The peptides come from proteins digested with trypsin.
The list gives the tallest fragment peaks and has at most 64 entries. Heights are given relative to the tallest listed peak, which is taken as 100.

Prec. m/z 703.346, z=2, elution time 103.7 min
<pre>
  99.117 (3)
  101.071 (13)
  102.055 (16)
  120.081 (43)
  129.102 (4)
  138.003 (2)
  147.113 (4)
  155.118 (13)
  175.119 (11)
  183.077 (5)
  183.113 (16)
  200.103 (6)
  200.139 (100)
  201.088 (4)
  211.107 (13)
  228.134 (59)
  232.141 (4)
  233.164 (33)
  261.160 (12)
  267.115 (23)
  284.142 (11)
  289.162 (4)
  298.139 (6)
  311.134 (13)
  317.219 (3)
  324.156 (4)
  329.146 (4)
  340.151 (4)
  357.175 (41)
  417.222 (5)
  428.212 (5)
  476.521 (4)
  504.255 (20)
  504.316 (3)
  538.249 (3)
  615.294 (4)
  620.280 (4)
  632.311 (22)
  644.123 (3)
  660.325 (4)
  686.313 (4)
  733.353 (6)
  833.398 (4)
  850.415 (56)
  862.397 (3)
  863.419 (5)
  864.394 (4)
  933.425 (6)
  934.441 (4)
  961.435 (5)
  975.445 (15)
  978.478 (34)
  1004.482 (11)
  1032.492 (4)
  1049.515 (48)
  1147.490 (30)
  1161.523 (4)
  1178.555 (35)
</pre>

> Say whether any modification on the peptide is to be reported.
Negative.

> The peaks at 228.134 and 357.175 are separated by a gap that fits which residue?
The residue matching the gap of 129.041 is glutamate (E), residue mass 129.043.

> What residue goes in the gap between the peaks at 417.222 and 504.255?
The separation is 87.033, consistent with serine (S) at residue mass 87.032.

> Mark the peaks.
175.12 y1+
289.16 y2+
417.22 y3+
504.26 y4+
632.31 y5+
850.42 y7+
978.48 y8+
1049.52 y9+
1178.56 y10+
228.13 b2+
357.18 b3+
428.21 b4+
833.40 y7-NH3+
1032.49 y9-NH3+
1161.52 y10-NH3+
211.11 b2-NH3+
340.15 b3-NH3+
686.31 b6-NH3+
200.14 a2+
183.08 int. EA-H2O
200.10 int. AQ
201.09 int. EA
311.13 int. EAQ-H2O
329.15 int. EAQ
101.07 imm(Q)
102.06 imm(E)
120.08 imm(F)

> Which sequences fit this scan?
NLEAQFAQSQNR
How sure: 99%

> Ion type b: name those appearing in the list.
b2, b3 and b4.